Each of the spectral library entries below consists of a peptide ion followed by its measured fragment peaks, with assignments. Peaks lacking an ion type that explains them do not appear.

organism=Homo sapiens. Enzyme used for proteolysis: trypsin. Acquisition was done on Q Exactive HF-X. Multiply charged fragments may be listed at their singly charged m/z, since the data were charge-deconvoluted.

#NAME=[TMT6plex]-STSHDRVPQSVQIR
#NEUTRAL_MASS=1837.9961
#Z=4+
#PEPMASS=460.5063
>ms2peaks
	101.071 <10> immonium Q
	110.071 <54> immonium H
	158.092 <18> y1-NH3
	175.119 <100> y1
	230.170 <80> cleaved tag
	288.203 <16> y2
	317.202 <11> b1
	399.235 <22> y3-NH3
	416.265 <50> y3
	418.250 <13> b2
	477.287 <11> a3
	505.282 <22> b3
	515.330 <20> y4
	602.362 <41> y5
	757.367 <11> b5
	896.441 <21> b6-NH3
	913.469 <85> b6
	984.541 <39> a7
	1012.536 <40> b7
	1082.642 <11> y9
	1197.671 <23> y10
	1209.655 <29> a9
	1237.649 <38> b9
	1306.668 <25> b10-H2O
	1334.727 <15> y11
Assignment confidence: 99%

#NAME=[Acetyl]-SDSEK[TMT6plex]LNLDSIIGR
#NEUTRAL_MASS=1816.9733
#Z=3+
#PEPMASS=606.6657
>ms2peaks
	102.055 <11> a1
	112.087 <4> immonium R-NH3
	158.092 <12> y1-NH3
	173.128 <5> internal-SI-CO
	175.071 <10> internal-DS-CO
	175.119 <36> y1
	183.113 <5> internal-SI-H2O
	185.056 <14> internal-DS-H2O
	200.139 <8> internal-LN-CO
	201.123 <8> internal-SI
	203.066 <9> internal-DS
	215.114 <10> y2-NH3
	217.082 <7> a2
	227.066 <38> b2-H2O
	228.134 <11> internal-LN
	229.118 <5> internal-LD
	230.170 <100> cleaved tag
	232.140 <16> y2
	245.077 <7> b2
	298.140 <10> internal-LDS-H2O
	304.114 <9> a3
	314.097 <35> b3-H2O
	316.150 <11> internal-LDS
	328.198 <12> y3-NH3
	332.109 <10> b3
	345.224 <22> y3
	443.141 <9> b4-H2O
	458.308 <12> y4
	487.308 <27> internal-EK[TMT6plex]
	545.340 <85> y5
	556.330 <6> internal-SEK[TMT6plex]-H2O
	574.340 <29> internal-SEK[TMT6plex]
	585.393 <9> internal-K[TMT6plex]LN
	660.367 <55> y6
	689.367 <16> internal-DSEK[TMT6plex]
	773.451 <33> y7
	790.415 <11> a5
	800.399 <17> b5-H2O
	818.409 <47> b5
	870.467 <11> y8-NH3
	887.493 <29> y8
	903.498 <4> a6
	931.492 <11> b6
	983.553 <4> y9-NH3
	1000.578 <9> y9
	1045.536 <10> b7
	1340.808 <6> y10-NH3
	1357.835 <9> y10
Assignment confidence: 99%

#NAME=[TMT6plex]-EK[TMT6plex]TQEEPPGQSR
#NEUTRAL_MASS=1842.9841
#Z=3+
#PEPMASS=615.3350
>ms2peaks
	112.087 <6> immonium R-NH3
	158.092 <6> y1-NH3
	175.119 <34> y1
	230.170 <41> cleaved tag
	245.124 <5> y2-NH3
	252.134 <4> internal-PPG
	262.151 <5> y2
	283.140 <4> internal-PGQ
	331.217 <5> a1
	359.213 <6> b1
	380.193 <5> internal-PPGQ
	473.292 <8> b4^2
	544.283 <18> y5
	623.325 <4> y6-H2O
	624.310 <9> y6-NH3
	641.337 <100> y6
	817.518 <8> b3
	1027.483 <4> y9
	1046.627 <24> a5
	1074.619 <41> b5
	1128.530 <7> y10
	1175.669 <44> a6
	1203.663 <89> b6
	1454.792 <7> b9
Assignment confidence: 99%

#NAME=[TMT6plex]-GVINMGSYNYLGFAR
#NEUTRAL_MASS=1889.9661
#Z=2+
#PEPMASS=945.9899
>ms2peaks
	112.087 <6> immonium R-NH3
	120.081 <22> immonium F
	136.076 <50> immonium Y
	158.093 <11> y1-NH3
	175.119 <51> y1
	229.130 <12> y2-NH3
	230.170 <98> cleaved tag
	259.197 <7> a1
	278.114 <12> internal-YN
	287.191 <63> b1
	358.265 <74> a2
	386.260 <100> b2
	433.219 <5> y4-NH3
	450.246 <16> y4
	471.349 <11> a3
	499.345 <41> b3
	563.330 <8> y5
	613.388 <43> b4
	716.433 <7> a5
	726.394 <10> y6
	744.427 <14> b5
	801.449 <12> b6
	1003.501 <6> y8
	1051.547 <15> b8
	1090.526 <8> y9
	1147.554 <37> y10
	1165.587 <27> b9
	1278.592 <24> y11
	1300.657 <6> a10
	1328.649 <25> b10
Assignment confidence: 99%

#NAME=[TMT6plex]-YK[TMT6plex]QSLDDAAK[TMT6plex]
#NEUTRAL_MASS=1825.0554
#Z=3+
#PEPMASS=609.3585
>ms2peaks
	230.170 <96> cleaved tag
	376.276 <27> y1
	393.234 <9> b1
	447.313 <22> y2
	483.295 <14> b4^2
	518.350 <59> y3
	633.377 <37> y4
	717.418 <12> y9^2
	722.497 <10> a2
	748.405 <24> y5
	750.493 <19> b2
	878.551 <20> b3
	948.521 <13> y7
	1050.672 <25> a5
	1078.667 <11> b5
	1193.694 <69> b6
	1308.722 <100> b7
	1379.758 <23> b8
Assignment confidence: 99%